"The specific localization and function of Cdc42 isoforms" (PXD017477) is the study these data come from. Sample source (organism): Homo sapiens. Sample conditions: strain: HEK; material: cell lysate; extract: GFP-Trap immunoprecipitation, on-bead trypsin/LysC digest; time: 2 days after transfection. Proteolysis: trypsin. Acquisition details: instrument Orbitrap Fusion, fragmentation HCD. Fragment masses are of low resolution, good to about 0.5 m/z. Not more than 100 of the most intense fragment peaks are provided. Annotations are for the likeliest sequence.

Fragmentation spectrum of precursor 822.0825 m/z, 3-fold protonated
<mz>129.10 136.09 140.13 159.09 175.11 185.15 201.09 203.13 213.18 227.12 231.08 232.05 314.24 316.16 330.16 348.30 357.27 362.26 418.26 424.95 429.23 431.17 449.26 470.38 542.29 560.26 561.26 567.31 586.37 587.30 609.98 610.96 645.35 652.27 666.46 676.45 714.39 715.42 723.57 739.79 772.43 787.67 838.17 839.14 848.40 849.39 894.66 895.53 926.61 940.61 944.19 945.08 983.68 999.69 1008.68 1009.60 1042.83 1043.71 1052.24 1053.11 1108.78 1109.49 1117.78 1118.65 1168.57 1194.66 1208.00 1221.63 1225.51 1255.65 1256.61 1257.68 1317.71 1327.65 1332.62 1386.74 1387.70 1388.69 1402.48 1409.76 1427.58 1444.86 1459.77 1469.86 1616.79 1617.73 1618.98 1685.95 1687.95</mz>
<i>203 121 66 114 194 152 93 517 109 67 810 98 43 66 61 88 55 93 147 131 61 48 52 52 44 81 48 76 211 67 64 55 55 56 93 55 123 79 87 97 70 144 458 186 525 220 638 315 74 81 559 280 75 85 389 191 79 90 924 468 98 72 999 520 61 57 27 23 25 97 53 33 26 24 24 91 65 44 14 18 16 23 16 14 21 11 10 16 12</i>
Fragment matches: 175.11 = y(1), 418.26 = y(3), 848.40 = y(7), 424.95 = y(7)^2, 609.98 = y(10)^2, 666.46 = y(11)^2, 1444.86 = y(12), 787.67 = y(13)^2, 838.17 = y(14)^2, 894.66 = y(15)^2, 944.19 = y(16)^2, 1008.68 = y(17)^2, 1052.24 = y(18)^2, 1117.78 = y(19)^2, 231.08 = b(2), 362.26 = b(3), 449.26 = b(4), 567.31 = b(10)^2, 1616.79 = b(14), 999.69 = y(17)-18^2, 1108.78 = y(19)-18^2, 213.18 = b(2)-18, 431.17 = b(4)-18, 560.26 = b(5)-18, 772.43 = b(7)-18, 203.13 = a(2), 714.39 = y(12)-17^2 or y(12)-18^2, 849.39 = y(7) M+1, 1617.73 = b(14) M+1
Rank 1: TEMSEVLTEILRVDPAFDKDR (99%)
Modified residues: none
Calculated monoisotopic mass: 2463.2315 Da
Precursor error: -2.4 ppm
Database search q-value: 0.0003
Taxon: Homo sapiens
Precursor neutral mass: 2463.226 Da
Order not fixed by the main ion series: T1-E2, R12-D14, P15-D18, K19-D20